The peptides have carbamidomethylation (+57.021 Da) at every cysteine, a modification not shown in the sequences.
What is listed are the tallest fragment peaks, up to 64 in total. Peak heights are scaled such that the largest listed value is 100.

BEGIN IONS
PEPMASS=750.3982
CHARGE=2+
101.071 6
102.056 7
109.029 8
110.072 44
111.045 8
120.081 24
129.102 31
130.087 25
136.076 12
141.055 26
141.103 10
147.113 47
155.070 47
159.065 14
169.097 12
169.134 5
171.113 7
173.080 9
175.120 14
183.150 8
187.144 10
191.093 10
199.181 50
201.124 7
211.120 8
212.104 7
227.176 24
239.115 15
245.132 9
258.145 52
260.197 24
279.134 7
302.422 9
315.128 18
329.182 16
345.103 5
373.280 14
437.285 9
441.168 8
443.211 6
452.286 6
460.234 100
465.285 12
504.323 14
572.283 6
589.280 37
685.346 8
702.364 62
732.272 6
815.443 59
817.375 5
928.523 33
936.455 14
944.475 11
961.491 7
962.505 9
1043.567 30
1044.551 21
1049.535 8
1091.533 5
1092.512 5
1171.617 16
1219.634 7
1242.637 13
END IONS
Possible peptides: {"SGLAQDLLLEPMGR": "secure, 99%"}
Mods: none
Monoisotopic mass: 1498.7814 Da
Mass error: +0.3 ppm
Intensity explained: 41%
Backbone bonds with an ion: 9 of 13
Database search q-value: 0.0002
Neutral mass: 1498.782 Da
Order taken from the database: S1-L3, P11-G13
Fragment matches: imm Q = 101.071, imm E = 102.056, y1 = 175.120, b3 = 258.145, internal AQD = 315.128, b4 = 329.182, y4-NH3 = 443.211, y4 = 460.234, y5 = 589.280, b7 = 685.346, y6 = 702.364, y7 = 815.443, y8 = 928.523, y9 = 1043.567, y10 = 1171.617, y11 = 1242.637

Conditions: The digesting enzyme was trypsin. For these measurements the instrument was Orbitrap Fusion. Multiply charged fragments may be listed at their singly charged m/z, since the data were charge-deconvoluted.